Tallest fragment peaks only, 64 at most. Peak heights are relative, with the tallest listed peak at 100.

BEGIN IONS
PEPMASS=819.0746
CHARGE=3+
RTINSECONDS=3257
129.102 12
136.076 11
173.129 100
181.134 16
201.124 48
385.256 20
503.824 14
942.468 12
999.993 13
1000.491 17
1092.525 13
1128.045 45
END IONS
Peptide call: SLAGQDQEEQKLEQETQQPLR, 0.90
Mods: none
Calculated monoisotopic mass: 2454.1987 Da
Explained intensity: 84%
Bond coverage: 5 of 20
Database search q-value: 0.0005
Protein's organism: Mus musculus
Neutral mass: 2454.202 Da
Fragment matches: 173.129: a2 | 201.124: b2 | 385.256: y3 | 942.468: y15²⁺ | 999.993: y16²⁺ | 1000.491: y16²⁺ isotope | 1092.525: y18²⁺ | 1128.045: y19²⁺

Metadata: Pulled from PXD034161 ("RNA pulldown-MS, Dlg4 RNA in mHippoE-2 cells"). Source species: Mus musculus. Experimental condition: strain: mHippoE-2; material: hippocampal cell line lysate; extract: RNA pulldown, streptavidin-agarose, biotin elution. Peptides were generated by digestion with trypsin. The instrument used was Q Exactive HF.